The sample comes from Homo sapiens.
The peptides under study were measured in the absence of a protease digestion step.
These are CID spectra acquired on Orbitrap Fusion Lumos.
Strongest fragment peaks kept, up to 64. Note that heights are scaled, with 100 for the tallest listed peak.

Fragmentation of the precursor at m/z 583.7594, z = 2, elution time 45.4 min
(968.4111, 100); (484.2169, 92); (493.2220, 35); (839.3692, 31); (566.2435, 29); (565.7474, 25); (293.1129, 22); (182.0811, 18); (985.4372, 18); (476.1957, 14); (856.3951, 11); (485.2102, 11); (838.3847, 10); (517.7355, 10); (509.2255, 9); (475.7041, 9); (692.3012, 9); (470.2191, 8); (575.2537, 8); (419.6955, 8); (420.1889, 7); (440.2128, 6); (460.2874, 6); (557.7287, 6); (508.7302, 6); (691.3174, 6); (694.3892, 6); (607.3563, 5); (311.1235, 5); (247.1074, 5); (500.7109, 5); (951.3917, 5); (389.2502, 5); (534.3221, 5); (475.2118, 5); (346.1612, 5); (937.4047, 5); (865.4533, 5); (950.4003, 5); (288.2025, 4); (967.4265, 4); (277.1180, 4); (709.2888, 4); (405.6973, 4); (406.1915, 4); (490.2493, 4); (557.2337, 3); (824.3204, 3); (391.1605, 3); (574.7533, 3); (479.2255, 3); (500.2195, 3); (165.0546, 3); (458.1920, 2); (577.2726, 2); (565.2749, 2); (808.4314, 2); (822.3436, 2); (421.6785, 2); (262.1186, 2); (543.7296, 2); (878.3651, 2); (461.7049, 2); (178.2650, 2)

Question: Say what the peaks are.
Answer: y1 (182.0811) | y2 (311.1235) | y3 (458.1920) | y5 (709.2888) | y6 (824.3204) | y7 (937.4047) | b7 (856.3951) | b8 (985.4372) | b8++ (493.2220) | y2-H2O (293.1129) | b4-H2O (440.2128) | b5-H2O (577.2726) | b6-H2O (691.3174) | b6-NH3 (692.3012) | b6-H2O++ (346.1612) | b7-H2O (838.3847) | b7-NH3 (839.3692) | b7-H2O++ (419.6955) | b7-NH3++ (420.1889) | b8-H2O (967.4265) | b8-NH3 (968.4111) | b8-H2O++ (484.2169) | parent-H2O++ (574.7533) | internal-NF (262.1186) | internal-FE (277.1180) | internal-NFE (391.1605)

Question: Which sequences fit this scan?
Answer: QTLDHNFEY
Confidence in the match: 0.99

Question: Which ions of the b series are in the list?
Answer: b7 and b8.